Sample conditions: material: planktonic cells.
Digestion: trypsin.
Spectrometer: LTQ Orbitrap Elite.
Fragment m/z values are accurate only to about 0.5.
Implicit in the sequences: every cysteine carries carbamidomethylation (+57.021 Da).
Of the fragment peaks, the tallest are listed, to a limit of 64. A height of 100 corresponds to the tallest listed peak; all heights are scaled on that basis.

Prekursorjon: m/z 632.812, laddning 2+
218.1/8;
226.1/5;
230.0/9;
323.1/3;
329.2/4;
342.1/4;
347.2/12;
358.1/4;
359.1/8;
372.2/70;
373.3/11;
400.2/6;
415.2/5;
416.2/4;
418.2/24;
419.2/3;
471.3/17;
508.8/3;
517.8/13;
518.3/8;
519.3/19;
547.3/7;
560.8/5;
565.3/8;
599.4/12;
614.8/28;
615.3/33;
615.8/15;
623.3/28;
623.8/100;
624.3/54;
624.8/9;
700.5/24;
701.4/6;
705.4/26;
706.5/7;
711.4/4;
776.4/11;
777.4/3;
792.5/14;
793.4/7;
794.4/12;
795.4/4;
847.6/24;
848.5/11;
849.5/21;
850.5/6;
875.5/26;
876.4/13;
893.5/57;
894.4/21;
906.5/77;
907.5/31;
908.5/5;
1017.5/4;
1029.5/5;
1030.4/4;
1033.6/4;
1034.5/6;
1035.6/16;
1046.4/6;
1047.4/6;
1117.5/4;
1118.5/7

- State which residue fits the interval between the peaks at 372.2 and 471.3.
  A difference of 99.1 is observed; it matches valine (V), residue mass 99.1.

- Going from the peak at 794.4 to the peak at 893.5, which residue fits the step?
  The gap equals 99.1 and corresponds to valine (V), which has a residue mass of 99.1.

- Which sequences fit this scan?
  SGSGEFTQVPQK
ID confidence: 99%

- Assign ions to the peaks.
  {"y3": 372.2, "y4": 471.3, "y5": 599.4, "y6": 700.5, "y7": 847.6, "y9": 1033.6, "y10++": 560.8, "b5": 418.2, "b6": 565.3, "b8": 794.4, "b9": 893.5, "b11": 1118.5, "b5-H2O": 400.2, "b6-H2O": 547.3, "b8-H2O": 776.4, "b9-H2O": 875.5, "prec-H2O++": 623.8, "y3 iso1": 373.3, "b5 iso1": 419.2, "y6 iso1": 701.4, "b8 iso1": 795.4, "y7 iso1": 848.5, "b9 iso1": 894.4}

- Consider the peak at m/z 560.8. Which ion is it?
  It is y10++ at m/z 560.8: the last 10 residues (SGEFTQVPQK), charge 2+.

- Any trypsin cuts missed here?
  No.

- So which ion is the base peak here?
  Ion prec-H2O++ is the peak at m/z 623.8: the whole peptide after loss of water.

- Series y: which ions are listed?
  y3, y4, y5, y6, y7, y9 and y10.